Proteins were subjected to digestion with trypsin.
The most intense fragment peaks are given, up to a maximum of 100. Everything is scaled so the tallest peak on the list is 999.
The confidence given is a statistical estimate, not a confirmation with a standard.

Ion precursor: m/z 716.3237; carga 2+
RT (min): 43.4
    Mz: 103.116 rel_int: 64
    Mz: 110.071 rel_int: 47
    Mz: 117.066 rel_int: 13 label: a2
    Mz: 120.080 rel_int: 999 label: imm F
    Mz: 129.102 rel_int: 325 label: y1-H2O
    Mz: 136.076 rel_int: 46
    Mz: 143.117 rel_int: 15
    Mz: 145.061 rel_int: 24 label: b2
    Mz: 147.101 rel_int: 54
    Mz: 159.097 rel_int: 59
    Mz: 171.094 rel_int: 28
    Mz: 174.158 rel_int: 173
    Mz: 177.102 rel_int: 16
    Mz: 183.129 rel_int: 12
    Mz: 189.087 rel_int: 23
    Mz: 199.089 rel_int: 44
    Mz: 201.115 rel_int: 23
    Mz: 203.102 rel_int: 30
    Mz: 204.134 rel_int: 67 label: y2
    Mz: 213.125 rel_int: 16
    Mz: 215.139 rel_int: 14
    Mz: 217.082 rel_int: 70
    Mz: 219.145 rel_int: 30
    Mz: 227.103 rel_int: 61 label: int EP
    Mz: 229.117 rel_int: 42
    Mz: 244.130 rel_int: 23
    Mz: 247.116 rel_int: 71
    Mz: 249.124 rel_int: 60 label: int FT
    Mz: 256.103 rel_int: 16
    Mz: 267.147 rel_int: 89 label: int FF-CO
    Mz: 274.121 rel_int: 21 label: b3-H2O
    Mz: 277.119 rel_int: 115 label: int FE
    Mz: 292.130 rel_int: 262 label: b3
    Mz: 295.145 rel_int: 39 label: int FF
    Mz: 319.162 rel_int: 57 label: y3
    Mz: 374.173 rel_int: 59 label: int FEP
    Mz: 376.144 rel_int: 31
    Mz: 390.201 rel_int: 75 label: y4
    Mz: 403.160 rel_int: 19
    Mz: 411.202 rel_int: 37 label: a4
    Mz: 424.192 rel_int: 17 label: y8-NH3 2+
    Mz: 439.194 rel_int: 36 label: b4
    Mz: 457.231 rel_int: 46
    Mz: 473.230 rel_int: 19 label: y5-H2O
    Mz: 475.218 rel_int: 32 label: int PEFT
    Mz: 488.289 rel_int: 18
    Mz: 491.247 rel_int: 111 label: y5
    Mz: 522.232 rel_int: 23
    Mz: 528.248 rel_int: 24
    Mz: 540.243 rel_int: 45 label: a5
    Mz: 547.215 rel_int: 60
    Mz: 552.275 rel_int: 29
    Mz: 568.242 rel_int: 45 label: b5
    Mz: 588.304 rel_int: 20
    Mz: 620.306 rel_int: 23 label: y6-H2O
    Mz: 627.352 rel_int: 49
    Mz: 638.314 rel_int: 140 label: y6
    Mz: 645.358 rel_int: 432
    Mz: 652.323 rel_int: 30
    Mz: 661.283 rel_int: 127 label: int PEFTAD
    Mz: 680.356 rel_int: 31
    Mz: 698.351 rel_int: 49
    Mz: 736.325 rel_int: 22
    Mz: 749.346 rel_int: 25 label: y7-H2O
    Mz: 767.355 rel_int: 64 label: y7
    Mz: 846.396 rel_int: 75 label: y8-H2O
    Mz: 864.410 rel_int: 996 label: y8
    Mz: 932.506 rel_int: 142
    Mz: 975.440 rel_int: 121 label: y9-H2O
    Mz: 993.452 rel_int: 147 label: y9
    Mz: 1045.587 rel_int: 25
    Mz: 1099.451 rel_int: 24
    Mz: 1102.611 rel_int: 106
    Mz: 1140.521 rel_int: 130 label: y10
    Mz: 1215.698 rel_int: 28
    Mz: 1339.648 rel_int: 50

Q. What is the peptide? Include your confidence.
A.
  SGFFEPEFTADGK (99%)

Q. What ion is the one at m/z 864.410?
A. What appears at m/z 864.410 is y8, namely the last 8 residues (PEFTADGK), charge 1+.

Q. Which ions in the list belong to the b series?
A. b2, b3, b4 and b5.

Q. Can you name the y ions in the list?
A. y2, y3, y4, y5, y6, y7, y8, y9 and y10.

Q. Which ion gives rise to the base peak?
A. The ion observed at m/z 120.080 is imm F. It represents the immonium ion of phenylalanine.